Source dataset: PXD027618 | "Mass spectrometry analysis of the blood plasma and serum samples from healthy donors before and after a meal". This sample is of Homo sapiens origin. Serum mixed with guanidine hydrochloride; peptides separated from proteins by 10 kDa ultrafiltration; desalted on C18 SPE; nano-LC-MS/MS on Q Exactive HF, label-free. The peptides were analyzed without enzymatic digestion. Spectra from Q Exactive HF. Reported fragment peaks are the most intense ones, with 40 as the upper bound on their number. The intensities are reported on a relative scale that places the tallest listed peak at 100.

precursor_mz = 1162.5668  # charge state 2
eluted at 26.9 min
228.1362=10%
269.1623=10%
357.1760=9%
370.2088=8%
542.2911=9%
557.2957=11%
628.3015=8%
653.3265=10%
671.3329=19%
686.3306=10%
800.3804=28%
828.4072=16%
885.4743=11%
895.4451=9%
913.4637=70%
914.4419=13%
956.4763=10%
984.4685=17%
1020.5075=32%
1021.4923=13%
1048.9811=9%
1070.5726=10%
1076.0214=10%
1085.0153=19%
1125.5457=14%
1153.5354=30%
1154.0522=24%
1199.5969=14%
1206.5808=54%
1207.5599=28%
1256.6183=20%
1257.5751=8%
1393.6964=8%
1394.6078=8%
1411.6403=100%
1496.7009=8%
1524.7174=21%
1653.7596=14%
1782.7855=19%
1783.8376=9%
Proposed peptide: GAVEGKEELPDENKSLEETLH (99%)
Mods: none; Error: +0.5 ppm; Intensity explained: 43%; Backbone bonds with an ion: 12 of 20; Organism: Homo sapiens; Order not fixed by the main ion series: G1-V3, G5-K6, P10-D11, E12-K14, S15-L16
Matched peaks:
mz,ion
913.46,b9
800.38,b8
1154.05,precursor-NH3^2
671.33,b7
1085.02,b20^2
984.47,y17^2
828.41,y7
1125.55,b11
1199.60,y10
885.47,a9
269.16,y2
653.33,b7-H2O
1076.02,b20-H2O^2
228.14,b3
542.29,b6
895.45,b9-H2O
357.18,b4
1496.70,b14
628.30,y5
370.21,y3